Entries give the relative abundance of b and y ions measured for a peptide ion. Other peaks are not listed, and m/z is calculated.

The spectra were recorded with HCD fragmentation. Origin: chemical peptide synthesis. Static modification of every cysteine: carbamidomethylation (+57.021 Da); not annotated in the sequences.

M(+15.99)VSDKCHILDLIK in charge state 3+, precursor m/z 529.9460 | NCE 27
147.113 23 y1
247.111 14 b2
260.197 5 y2
334.143 3 b3
357.742 2 y6 2+
373.281 13 y3
426.271 4 y7 2+
437.681 15 b7 2+
449.170 4 b4
488.308 4 y4
494.223 9 b8 2+
506.286 6 y8 2+
550.765 3 b9 2+
570.334 15 y9 2+
577.265 1 b5
601.392 22 y5
608.278 35 b10 2+
627.847 8 y10 2+
664.820 24 b11 2+
671.363 100 y11 2+
714.476 12 y6
720.898 15 y12 2+
737.296 1 b6
851.535 4 y7
874.355 4 b7
1011.566 2 y8

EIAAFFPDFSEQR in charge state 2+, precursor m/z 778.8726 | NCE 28
175.119 2 y1
243.134 11 b2
303.178 4 y2
314.171 14 b3
385.208 12 b4
439.704 7 y7 2+
513.238 7 y8 2+
519.252 4 y4
532.277 7 b5
666.321 15 y5
679.345 4 b6
781.348 4 y6
878.400 100 y7
1025.469 53 y8
1172.537 34 y9
1243.574 16 y10
1314.611 17 y11

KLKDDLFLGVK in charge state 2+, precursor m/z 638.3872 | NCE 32
147.113 68 y1
242.186 37 b2
246.181 17 y2
303.203 46 y3
357.213 2 b6 2+
370.281 10 b3
416.287 29 y4
485.308 7 b4
515.800 5 b9 2+
517.798 54 y9 2+
563.355 20 y5
565.334 5 b10 2+
574.340 17 y10 2+
600.335 10 b5
676.439 22 y6
713.419 7 b6
791.466 27 y7
860.488 17 b7
906.493 66 y8
973.572 15 b8
1030.593 27 b9
1034.588 100 y9
1129.662 22 b10
1147.672 51 y10

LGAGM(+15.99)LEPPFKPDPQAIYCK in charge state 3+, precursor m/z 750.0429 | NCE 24
171.113 10 b2
242.150 4 b3
307.143 4 y2
440.223 8 y7 2+
446.207 6 b5
470.207 4 y3
546.263 10 y9 2+
559.291 4 b6
610.311 4 y10 2+
685.345 12 b13 2+
688.333 21 b7
732.371 6 y12 2+
780.898 100 y13 2+
845.419 15 y14 2+
879.439 19 y7
901.961 19 y15 2+
975.479 6 y16 2+
1003.989 13 y17 2+
1029.507 6 b10
1039.508 6 y18 2+
1068.019 10 y19 2+
1091.519 13 y9

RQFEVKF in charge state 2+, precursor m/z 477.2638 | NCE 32
166.086 9 y1
281.143 1 b4 2+
285.167 4 b2
294.181 15 y2
393.250 2 y3
432.235 9 b3
561.278 100 b4
660.346 57 b5
788.441 13 b6